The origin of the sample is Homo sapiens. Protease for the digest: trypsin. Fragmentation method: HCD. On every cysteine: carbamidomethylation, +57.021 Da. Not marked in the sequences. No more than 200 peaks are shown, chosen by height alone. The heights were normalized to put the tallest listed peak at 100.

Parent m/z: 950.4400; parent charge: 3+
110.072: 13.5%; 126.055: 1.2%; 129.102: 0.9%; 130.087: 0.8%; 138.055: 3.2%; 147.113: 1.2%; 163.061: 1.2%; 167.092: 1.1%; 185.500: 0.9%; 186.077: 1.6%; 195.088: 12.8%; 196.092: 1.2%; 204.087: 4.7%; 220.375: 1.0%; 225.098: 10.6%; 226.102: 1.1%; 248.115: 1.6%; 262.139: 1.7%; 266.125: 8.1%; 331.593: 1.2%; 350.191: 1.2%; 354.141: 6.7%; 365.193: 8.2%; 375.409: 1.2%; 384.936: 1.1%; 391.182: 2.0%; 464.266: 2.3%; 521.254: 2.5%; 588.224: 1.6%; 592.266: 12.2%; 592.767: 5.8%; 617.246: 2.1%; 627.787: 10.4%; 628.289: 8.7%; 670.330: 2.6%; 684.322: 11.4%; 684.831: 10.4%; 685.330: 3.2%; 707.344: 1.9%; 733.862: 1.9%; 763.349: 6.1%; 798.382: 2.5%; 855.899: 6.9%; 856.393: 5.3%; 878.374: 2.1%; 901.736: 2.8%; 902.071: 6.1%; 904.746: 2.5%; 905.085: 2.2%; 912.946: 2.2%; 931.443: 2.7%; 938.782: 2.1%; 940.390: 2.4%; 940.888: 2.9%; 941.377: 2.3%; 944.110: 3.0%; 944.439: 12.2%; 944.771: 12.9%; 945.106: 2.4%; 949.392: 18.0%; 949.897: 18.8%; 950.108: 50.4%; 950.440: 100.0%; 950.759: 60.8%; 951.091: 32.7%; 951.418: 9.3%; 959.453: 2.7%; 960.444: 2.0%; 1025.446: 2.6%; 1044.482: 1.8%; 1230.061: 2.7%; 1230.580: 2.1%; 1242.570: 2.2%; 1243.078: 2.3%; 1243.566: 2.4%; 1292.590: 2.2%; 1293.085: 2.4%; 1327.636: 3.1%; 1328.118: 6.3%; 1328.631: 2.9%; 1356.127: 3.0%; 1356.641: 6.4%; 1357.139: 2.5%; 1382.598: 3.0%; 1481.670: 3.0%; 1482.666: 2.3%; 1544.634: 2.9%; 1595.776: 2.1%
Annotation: y1 +K (147.113); y2 +D (262.139); y3 +E (391.182); y6 +KED (763.349); y7 +D (878.374); y8 +F (1025.446); y11 +EDI (1382.598); y12 +V (1481.670); y16^2 (959.453); y21^2 (1242.570); y24^2 +GAV (1356.127); b2 +HG (195.088); b3 +A (266.125); b4 +V (365.193); b5 +V (464.266); b7 +NE (707.344); b9 +SH (931.443); b11^2 +HD (592.266); b12^2 +A (627.787); b13^2 +L (684.322); b14^2 +V (733.862); b15 +E (1595.776); b15^2 (798.382); b16^2 +D (855.899); y1-H2O (129.102); y1-NH3 (130.087); y5-H2O (617.246); b3-H2O (248.115); a2 (167.092); precursor-H2O^3 (944.110); precursor-NH3^3 (944.439); precursor^3 (950.108); int(SH) (225.098); int(ESH) (354.141); Imm-H (110.072); b2 iso1 (196.092); int(SH) iso1 (226.102); b11^2 iso1 (592.767); b12^2 iso1 (628.289); b16^2 iso1 (856.393); precursor-NH3^3 iso1 (944.771); precursor-NH3^3 iso2 (945.106); precursor^3 iso1 (950.440); y21^2 iso1 (1243.078); y12 iso1 (1482.666)
Likeliest peptide: HGAVVNESHHDALVEDIFDKEDEDK as its M+1 isotope [very likely, 90%]
Modified residues: none
Matched intensity: 60%
Bond coverage: 19 of 24
Protein match: Peptidyl-prolyl cis-trans isomerase FKBP14 (FKBP14, Q9NWM8)
Protein positions: 171-195
Protein's organism: Homo sapiens
Precursor neutral mass: 2848.298 Da (M+1 peak)